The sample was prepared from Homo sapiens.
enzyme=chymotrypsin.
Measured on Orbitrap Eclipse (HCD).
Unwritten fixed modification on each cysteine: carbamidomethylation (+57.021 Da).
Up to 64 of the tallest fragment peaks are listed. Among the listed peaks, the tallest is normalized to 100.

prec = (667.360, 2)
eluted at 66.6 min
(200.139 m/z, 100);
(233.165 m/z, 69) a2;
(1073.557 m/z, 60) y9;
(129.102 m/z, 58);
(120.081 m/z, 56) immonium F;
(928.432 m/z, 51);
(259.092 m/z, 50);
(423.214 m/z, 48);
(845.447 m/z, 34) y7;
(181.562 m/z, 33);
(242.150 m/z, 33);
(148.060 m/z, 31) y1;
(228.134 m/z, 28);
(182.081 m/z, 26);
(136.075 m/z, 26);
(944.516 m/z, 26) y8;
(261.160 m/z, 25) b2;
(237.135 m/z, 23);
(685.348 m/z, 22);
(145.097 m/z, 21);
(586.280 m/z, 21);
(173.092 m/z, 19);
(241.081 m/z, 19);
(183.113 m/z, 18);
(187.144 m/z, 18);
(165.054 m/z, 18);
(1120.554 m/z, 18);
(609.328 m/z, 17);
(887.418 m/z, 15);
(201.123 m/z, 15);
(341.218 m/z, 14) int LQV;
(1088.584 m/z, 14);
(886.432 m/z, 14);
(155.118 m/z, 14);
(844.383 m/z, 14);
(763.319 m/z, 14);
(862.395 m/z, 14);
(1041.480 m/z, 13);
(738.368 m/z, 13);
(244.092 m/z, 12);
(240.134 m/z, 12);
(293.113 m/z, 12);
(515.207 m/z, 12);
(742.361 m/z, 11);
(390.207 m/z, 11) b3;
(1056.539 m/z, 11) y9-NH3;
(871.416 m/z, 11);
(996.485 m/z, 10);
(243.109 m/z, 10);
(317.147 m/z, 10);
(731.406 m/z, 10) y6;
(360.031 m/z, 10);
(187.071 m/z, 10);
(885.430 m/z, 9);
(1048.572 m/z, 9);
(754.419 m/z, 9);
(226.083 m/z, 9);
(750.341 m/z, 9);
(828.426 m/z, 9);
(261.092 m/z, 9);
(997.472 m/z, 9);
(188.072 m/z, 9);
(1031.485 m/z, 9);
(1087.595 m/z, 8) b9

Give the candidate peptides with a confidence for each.
FIEVNSRLQVE (prob. 98%)

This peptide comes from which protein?
Pyruvate carboxylase, mitochondrial (PC, P11498), residues 322 to 332.

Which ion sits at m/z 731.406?
The peak at m/z 731.406 is the ion y6, which here means the last 6 residues (SRLQVE), charge 1+.

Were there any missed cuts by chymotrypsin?
2 found, after F1 and L8.